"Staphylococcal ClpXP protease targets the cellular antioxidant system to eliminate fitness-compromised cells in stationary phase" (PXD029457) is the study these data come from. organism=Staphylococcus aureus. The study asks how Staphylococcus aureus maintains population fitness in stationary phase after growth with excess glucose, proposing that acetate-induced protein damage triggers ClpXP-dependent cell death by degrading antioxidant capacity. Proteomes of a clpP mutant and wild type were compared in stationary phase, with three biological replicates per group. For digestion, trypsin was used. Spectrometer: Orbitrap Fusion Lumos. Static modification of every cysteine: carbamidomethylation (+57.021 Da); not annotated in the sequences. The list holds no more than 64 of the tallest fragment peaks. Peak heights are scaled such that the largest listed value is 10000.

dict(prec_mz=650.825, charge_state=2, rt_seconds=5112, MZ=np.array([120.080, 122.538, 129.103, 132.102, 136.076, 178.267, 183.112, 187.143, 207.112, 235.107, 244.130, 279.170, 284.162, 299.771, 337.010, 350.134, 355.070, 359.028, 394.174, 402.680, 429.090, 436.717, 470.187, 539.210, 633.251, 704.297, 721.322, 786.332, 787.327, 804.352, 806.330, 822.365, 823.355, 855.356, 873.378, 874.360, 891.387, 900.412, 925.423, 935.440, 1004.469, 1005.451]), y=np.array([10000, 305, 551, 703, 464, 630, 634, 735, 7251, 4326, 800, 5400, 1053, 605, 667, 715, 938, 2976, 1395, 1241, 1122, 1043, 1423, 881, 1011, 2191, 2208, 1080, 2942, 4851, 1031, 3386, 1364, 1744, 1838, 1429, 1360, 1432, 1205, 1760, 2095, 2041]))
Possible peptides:
1. QDKDYATISFL (prob. 0.99)
Molecular formula: C59H89N13O20 | Protein's organism: Staphylococcus aureus | Residues whose order the peaks leave open: Q1-A6
Peak assignments: 120.080 F immonium, 132.102 y1, 136.076 Y immonium, 207.112 int(YA-CO), 235.107 int(YA), 244.130 int(DK), 279.170 y2, 350.134 int(DYA), 402.680 b7-H2O^2, 470.187 b4-NH3, 633.251 b5-NH3, 704.297 b6-NH3, 721.322 b6, 804.352 b7-H2O, 822.365 b7, 935.440 b8, 1004.469 b9-H2O, 1005.451 b9-NH3